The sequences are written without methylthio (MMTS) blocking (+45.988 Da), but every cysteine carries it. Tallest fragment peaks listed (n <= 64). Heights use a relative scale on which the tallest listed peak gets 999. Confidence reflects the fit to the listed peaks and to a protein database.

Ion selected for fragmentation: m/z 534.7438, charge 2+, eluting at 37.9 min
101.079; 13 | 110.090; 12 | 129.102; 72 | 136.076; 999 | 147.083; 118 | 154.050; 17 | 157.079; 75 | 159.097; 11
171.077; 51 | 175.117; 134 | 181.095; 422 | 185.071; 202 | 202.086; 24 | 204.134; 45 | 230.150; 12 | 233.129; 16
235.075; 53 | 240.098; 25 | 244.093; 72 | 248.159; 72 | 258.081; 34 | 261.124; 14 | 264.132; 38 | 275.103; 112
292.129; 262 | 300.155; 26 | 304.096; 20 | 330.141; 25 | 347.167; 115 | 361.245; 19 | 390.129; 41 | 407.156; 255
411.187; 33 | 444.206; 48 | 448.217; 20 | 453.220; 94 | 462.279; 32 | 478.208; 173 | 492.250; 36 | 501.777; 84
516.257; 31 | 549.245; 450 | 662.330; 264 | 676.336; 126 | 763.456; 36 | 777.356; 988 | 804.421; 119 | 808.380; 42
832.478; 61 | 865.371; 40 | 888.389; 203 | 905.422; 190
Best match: YQDIAMGDR
Confidence: 0.99
Mods: none
Chemical formula: C44H69N13O16S
Theoretical neutral mass: 1067.4706 Da
Precursor error: +2.3 ppm
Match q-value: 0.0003
Observed mass: 1067.473 Da
Interpreted peaks:
136.076 Imm-Y
175.117 y1
244.093 int QD
264.132 a2
275.103 b2-NH3
292.129 b2
300.155 int DIA
304.096 int MGD
330.141 y3-NH3
347.167 y3
390.129 b3-NH3
407.156 b3
444.206 y8-H2O^2+
478.208 y4
549.245 y5
662.330 y6
777.356 y7
888.389 y8-NH3
905.422 y8

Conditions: Sample organism: Paramecium triaurelia. The sample: strain: 51; material: whole cells; time: about 1.5 h before onset of autogamy; extract: anti-FLAG immunoprecipitation. The proteins were cleaved with trypsin. Note that the instrument was LTQ Orbitrap Elite.